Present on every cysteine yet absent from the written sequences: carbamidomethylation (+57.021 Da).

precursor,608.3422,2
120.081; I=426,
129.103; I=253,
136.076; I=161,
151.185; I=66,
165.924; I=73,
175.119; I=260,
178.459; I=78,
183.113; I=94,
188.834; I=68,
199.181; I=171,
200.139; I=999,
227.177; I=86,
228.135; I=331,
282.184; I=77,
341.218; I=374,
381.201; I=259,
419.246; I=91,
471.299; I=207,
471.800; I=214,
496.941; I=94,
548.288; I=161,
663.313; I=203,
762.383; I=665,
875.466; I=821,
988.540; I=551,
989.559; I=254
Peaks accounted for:
mz,ion
175.119,y1
419.246,y3
548.288,y4
663.313,y5
762.383,y6
875.466,y7
988.540,y8
228.135,b2
341.218,b3
200.139,a2
199.181,int. LL-CO
227.177,int. LL
Plausible peptides: {"NLLIVDEIMR": 0.99}
Theoretical neutral mass: 1214.6693 Da
Precursor error: +0.5 ppm
Intensity explained: 67%

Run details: Protease: trypsin. Spectrometer: Q Exactive HF.